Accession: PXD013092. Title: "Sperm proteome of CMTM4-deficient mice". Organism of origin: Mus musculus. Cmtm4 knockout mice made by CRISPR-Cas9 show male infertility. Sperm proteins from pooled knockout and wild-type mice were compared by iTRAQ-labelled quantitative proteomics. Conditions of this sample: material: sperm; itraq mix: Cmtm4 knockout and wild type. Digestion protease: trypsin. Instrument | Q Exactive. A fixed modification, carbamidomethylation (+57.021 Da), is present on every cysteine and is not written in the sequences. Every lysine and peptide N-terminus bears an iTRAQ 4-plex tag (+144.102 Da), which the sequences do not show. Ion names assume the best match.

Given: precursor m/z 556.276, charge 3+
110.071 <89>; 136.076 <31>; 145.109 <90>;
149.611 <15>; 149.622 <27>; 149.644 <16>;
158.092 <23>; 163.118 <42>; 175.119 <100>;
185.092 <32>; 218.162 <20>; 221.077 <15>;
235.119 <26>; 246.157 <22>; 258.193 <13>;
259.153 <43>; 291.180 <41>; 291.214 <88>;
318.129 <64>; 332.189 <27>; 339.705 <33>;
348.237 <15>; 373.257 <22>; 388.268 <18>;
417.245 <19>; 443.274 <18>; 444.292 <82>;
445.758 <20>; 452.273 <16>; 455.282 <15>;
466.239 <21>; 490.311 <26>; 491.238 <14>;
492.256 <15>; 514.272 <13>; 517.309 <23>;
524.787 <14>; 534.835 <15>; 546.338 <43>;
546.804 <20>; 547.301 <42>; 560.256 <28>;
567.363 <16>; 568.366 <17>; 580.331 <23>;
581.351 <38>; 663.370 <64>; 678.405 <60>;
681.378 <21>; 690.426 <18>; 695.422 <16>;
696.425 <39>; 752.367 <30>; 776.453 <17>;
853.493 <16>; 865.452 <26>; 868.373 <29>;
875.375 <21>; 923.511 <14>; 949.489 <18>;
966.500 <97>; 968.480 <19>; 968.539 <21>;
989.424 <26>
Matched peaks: {"110.07": "Imm-H", "145.11": "whole tag", "158.09": "y1-17", "175.12": "y1", "259.15": "b1", "291.18": "y5^2", "339.71": "y6^2", "373.26": "y3", "444.29": "y4", "560.26": "b3", "581.35": "y5", "678.41": "y6", "875.38": "b8", "989.42": "b9"}
Interpretation: NWN[Deamidated]GSGGGNPHAVVR
Match confidence: high, 95%
PTMs: deamidation on N3
Calculated mass: 1665.8094 Da
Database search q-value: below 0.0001
Protein: Beta-gamma crystallin domain containing 3 (Crybg3, A0A338P6N4)
Protein positions: 1323-1337
Species: Mus musculus
Precursor neutral mass: 1665.806 Da
Order not shown by the fragments: W2-N3, G4-G8